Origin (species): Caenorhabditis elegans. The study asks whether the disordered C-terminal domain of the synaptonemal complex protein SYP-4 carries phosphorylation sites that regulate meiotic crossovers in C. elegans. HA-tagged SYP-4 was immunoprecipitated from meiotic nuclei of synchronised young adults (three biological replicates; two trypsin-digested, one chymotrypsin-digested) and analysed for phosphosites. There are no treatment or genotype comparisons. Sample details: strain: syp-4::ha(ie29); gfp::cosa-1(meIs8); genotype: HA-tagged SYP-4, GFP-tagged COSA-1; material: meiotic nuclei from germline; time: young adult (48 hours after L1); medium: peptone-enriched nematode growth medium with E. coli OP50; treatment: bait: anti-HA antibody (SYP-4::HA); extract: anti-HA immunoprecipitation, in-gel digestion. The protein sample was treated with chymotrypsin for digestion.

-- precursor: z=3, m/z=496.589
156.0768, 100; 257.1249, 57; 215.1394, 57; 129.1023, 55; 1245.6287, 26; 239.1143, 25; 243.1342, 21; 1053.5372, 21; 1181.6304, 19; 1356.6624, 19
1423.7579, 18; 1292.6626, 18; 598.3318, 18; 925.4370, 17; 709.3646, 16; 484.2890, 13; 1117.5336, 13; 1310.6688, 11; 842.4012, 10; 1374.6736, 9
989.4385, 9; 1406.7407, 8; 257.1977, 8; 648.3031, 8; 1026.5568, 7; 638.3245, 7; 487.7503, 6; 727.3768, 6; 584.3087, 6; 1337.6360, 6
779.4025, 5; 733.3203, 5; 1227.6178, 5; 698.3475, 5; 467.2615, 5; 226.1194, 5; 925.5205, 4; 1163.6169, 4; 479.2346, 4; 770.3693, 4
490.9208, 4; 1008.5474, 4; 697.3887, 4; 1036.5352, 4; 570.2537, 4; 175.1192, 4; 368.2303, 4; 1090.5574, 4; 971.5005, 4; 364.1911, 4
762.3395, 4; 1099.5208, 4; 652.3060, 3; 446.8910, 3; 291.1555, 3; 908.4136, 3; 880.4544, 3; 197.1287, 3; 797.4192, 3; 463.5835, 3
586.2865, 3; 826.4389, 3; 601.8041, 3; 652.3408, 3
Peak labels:
156.0768 → y1
215.1394 → a2
239.1143 → y2-18
243.1342 → b2
257.1249 → y2
257.1977 → int KK
291.1555 → y5-17^2
364.1911 → y6^2
467.2615 → y4-17
484.2890 → y4
598.3318 → y5
697.3887 → b6-64
709.3646 → y6-18
727.3768 → y6
842.4012 → y7
925.4370 → y8-64
989.4385 → y8
1053.5372 → y9-64
1099.5208 → y9-18
1117.5336 → y9
1181.6304 → y10-64
1227.6178 → y10-18
1245.6287 → y10
1310.6688 → y11-64
1356.6624 → y11-18
1374.6736 → y11
Candidate peptides:
- LEKKM[+15.9949]DENKVTH 0.99
Mods: oxidation on M5; Molecular formula: C62H106N18O22S; Monoisotopic mass: 1486.7450 Da; Cleavages seen: 10 of 11; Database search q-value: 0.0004; Protein match: Spermatocyte protein spe-11 (spe-11, P54217); Residues: 246-257; Observed mass: 1486.745 Da; Peptide ends: one end was not made by the enzyme; Order not shown by the fragments: K9-V10